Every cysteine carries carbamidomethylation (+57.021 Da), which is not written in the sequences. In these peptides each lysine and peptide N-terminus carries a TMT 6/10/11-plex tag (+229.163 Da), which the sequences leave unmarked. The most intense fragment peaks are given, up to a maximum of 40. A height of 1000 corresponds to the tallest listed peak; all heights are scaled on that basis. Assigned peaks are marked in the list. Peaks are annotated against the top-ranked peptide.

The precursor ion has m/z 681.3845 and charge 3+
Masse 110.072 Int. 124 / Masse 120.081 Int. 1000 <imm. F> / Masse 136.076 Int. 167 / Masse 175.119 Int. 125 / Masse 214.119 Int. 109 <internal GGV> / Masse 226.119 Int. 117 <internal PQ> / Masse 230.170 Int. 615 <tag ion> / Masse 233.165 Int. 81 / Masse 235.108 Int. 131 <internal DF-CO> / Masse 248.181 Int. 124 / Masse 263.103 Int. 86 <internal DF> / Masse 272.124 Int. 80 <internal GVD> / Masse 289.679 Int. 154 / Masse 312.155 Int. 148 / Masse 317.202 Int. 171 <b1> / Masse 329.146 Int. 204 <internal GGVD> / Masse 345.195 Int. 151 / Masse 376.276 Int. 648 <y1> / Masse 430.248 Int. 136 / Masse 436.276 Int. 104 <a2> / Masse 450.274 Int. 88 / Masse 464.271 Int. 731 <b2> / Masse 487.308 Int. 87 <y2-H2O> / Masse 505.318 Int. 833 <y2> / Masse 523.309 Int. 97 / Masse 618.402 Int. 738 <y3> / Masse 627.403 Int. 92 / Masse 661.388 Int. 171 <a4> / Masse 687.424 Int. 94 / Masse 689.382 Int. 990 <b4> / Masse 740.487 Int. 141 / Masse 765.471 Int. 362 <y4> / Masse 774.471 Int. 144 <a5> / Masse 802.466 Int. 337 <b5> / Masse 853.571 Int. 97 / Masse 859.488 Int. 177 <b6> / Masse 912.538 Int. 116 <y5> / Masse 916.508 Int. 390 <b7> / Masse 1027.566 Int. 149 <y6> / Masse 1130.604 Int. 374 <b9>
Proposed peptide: SFPQIGGVDFFLEK
P(correct): 99%
Chemical formula: C92[13C]8H150N18[15N]2O25; Matched intensity: 83%; Protein match: 4-diphosphocytidyl-2-C-methyl-D-erythritol kinase (ispE, Q31RH7); Position in protein: 79-92; Organism: Synechococcus elongatus; Observed mass: 2041.132 Da; Order taken from the database: P3-Q4

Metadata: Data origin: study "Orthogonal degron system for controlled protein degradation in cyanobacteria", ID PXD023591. The sample material stems from Synechococcus elongatus PCC 7942 = FACHB-805. Recorded for this sample: strain: PCC 7942; method: TMT labelling, nanoLC-MS/MS Q Exactive HF-X, HCD DDA; mixed conditions: uninduced, 2 h induced, 4 h induced degron system (3 replicates each). enzyme=trypsin.